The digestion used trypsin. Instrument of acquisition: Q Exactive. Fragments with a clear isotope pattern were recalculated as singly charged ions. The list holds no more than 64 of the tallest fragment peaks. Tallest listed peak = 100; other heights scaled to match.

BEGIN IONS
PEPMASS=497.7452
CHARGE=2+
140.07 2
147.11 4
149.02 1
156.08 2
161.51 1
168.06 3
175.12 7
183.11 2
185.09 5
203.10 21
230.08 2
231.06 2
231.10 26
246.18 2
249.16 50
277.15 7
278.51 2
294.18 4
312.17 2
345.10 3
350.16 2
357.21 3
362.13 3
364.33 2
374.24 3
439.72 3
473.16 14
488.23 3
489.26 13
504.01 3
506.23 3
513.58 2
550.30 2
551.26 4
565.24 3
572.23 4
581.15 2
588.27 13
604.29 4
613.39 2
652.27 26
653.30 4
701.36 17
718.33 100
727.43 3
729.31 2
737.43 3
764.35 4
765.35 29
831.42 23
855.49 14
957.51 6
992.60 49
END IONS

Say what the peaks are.
147.11 [y(1) +K], 246.18 [y(2) +V], 374.24 [y(3) +Q], 489.26 [y(4) +D], 604.29 [y(5) +D], 718.33 [y(6) +N], 831.42 [y(7) +L], 277.15 [b(2) +YL], 357.21 [y(3)-NH3], 249.16 [a(2)], 230.08 [int. ND], 231.06 [int. DD], 345.10 [int. NDD], 473.16 [int. NDDQ]

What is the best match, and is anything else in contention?
- YLNDDQVK [99%]

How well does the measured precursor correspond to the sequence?
theoretical_mz=497.7456; error=-0.9 ppm.

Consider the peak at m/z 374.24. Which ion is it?
For m/z 374.24, the assignment is y(3): the last 3 residues (QVK), charge 1+.

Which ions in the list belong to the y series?
y1, y2, y3, y4, y5, y6 and y7.